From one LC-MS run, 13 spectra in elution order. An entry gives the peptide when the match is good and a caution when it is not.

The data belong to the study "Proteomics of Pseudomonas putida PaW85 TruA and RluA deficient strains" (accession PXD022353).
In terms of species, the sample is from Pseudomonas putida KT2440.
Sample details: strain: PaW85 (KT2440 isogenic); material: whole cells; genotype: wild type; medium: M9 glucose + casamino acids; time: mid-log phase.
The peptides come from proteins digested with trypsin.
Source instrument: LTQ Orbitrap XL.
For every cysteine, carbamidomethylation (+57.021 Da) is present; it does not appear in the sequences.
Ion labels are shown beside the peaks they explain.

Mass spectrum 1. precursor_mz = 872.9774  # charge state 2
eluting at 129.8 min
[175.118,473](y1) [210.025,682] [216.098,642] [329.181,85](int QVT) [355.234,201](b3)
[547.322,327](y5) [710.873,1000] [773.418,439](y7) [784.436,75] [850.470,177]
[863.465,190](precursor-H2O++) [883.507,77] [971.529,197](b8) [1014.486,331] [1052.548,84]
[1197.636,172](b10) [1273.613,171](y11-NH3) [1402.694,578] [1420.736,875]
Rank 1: LLQVTMREPEALSTR picked at isotope +1
Confidence: strong
Lower-ranked matches: none close
Calculated monoisotopic mass: 1742.9349 Da
Matched intensity: 33%
Bonds covered: 4 of 14
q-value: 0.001
Source protein: Carboxylesterase (estC, Q88NS7)

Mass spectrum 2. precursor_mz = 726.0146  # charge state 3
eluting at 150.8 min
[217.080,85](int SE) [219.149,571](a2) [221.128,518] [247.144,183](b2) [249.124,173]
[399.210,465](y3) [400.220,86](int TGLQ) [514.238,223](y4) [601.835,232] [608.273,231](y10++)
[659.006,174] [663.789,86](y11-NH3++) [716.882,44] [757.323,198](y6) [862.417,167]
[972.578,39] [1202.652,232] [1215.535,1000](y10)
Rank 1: VFSEVTGLQPDFVQDN[Deamidated]HSR
Confidence: strong
Lower-ranked matches: none close
Calculated monoisotopic mass: 2175.0233 Da
Matched intensity: 66%
Bonds covered: 5 of 18
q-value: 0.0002
Source protein: dTDP-4-dehydrorhamnose 3,5-epimerase (rfbC, Q88LZ4)

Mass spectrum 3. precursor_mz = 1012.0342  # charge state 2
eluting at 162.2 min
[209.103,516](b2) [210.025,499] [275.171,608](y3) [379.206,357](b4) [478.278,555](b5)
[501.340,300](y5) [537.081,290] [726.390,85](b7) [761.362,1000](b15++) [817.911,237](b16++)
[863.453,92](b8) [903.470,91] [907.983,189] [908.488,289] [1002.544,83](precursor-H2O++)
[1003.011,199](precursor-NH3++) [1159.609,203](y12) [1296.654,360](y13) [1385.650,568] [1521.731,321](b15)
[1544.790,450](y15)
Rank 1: HAGLVTFHGGMLNADLLGAK picked at isotope +1
Confidence: strong
Lower-ranked matches: none close
Calculated monoisotopic mass: 2021.0517 Da
Matched intensity: 74%
Bonds covered: 8 of 19
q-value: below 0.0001
Source protein: Muramoyltetrapeptide carboxypeptidase (PP_4799, Q88DM6)

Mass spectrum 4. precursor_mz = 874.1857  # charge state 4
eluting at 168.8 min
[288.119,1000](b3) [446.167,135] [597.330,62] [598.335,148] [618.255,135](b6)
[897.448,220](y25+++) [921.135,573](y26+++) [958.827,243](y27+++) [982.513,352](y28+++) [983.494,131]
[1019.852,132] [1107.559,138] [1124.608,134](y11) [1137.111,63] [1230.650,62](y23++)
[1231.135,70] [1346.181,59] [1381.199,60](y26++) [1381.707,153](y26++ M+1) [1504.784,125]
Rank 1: TADMQAIATEGMSQGLDKDYLKADNAAIIAHTK picked at isotope +2
Confidence: weak
Lower-ranked matches: none close

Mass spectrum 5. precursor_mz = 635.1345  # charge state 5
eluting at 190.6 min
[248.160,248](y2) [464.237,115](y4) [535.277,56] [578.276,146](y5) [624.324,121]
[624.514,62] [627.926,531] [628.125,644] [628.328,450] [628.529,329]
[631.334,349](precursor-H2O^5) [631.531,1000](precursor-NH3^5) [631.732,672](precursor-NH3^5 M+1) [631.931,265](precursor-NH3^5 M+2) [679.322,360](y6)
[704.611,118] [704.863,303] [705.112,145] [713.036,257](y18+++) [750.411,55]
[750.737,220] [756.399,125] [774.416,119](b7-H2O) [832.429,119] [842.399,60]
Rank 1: ELLHAIDLEHEIGRLREEIPQTNSETK picked at isotope +1
Confidence: weak
Lower-ranked matches: none close

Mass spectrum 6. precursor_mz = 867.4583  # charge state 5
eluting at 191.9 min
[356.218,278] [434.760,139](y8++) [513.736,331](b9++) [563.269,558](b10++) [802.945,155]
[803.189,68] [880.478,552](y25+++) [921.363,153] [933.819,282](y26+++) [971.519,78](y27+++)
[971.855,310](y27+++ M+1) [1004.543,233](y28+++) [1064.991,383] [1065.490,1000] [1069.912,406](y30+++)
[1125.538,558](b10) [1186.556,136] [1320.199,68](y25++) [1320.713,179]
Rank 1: KVLHDSGCEVPVVICPVGVDHIITNEVAPITDIRPAAGQR picked at isotope +1
Confidence: weak
Lower-ranked matches: KVLHDSGCEVPVVICPVGVDHIITN[Deamidated]EVAPITDIRPAAGQR (very weak)

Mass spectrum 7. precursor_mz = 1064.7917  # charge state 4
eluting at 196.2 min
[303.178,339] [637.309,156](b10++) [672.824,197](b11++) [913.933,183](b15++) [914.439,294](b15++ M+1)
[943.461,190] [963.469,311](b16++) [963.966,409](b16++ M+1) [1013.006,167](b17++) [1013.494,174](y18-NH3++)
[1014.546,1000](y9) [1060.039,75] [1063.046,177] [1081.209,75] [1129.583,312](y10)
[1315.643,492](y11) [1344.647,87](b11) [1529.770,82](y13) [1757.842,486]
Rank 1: RPGLFYWHTDAPQEQVVVSDGKNVTLWDPDLEQATIK picked at isotope +3
Confidence: strong
Lower-ranked matches: none close
Calculated monoisotopic mass: 4252.1229 Da
Matched intensity: 74%
Bonds covered: 9 of 36
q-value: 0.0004
Source protein: Outer-membrane lipoprotein carrier protein (lolA, Q88FS9)

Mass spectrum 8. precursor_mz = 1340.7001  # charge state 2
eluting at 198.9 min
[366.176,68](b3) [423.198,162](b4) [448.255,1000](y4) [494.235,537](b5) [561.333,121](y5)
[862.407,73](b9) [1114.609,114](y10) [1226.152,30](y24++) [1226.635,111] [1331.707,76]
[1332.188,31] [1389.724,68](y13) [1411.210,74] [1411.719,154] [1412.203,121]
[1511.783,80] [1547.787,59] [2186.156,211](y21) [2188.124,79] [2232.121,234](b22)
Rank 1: DIHGAPVGDTLTLSSTPEVEVLPGFK picked at isotope +1
Confidence: strong
Lower-ranked matches: none close
Calculated monoisotopic mass: 2678.3803 Da
Matched intensity: 77%
Bonds covered: 9 of 25
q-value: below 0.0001
Source protein: Elongation factor 4 (lepA, Q88MY7)

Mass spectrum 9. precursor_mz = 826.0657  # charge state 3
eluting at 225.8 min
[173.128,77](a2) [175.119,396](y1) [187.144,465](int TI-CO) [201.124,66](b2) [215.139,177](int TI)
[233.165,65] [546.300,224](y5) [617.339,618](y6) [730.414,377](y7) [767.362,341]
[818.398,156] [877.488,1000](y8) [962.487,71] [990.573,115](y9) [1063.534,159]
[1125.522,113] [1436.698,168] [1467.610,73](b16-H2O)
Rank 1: VTGDGDYGYGIDGGGTIFLANSVAR picked at isotope +1
Confidence: moderate
Lower-ranked matches: VTGDGDYAYGVDGGGTIFLANSVAR picked at isotope +1 (very weak)

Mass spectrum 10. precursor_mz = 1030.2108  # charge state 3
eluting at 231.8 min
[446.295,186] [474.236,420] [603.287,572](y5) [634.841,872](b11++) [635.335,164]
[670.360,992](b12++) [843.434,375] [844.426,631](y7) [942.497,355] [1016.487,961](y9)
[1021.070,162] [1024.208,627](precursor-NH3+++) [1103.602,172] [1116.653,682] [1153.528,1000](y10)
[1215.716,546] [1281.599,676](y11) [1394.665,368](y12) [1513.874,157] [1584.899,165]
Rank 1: RPQFAQDQLIAALQIIQHGDIQPEAMR picked at isotope +1
Confidence: moderate
Lower-ranked matches: RPQFAQDQLIAALQILQHGDIQPEAMR picked at isotope +1 (very weak)

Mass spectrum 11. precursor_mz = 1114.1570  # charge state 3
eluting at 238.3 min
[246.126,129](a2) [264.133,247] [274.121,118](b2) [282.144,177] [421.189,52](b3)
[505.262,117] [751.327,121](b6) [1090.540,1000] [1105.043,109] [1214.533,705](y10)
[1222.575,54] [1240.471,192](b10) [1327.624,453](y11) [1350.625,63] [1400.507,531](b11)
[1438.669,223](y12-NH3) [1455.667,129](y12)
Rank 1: CIFCGLCEEACPTTAIQLTPDFEMAEFK picked at isotope +2
Confidence: strong
Lower-ranked matches: none close
Calculated monoisotopic mass: 3337.4474 Da
Matched intensity: 60%
Bonds covered: 8 of 27
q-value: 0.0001
Source protein: NADH-quinone oxidoreductase subunit I (nuoI, Q88FH0)

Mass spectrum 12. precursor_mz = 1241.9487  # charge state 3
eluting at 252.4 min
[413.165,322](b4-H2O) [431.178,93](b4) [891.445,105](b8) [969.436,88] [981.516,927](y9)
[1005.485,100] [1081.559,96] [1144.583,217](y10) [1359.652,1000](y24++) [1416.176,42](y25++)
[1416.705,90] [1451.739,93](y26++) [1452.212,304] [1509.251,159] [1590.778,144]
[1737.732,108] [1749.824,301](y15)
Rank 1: DESVIYLALPDDDDGKLLGFCQLYPSYSSLSLK picked at isotope +2
Confidence: weak
Lower-ranked matches: none close

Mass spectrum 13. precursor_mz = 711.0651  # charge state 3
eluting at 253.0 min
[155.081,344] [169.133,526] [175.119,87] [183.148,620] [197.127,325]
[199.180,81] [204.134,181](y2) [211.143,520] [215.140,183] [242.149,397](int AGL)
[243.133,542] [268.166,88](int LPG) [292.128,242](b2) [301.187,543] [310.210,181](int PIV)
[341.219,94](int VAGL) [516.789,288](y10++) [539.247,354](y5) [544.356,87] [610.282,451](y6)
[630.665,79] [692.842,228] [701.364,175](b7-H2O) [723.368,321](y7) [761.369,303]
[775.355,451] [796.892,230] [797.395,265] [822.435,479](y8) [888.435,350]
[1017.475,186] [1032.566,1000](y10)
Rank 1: YQVAGLSLPGLPIVLAGYN[Deamidated]GK
Confidence: strong
Lower-ranked matches: none close
Calculated monoisotopic mass: 2130.1725 Da
Matched intensity: 42%
Bonds covered: 7 of 20
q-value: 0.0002
Source protein: Acyl-homoserine lactone acylase QuiP (quiP, Q88NU6)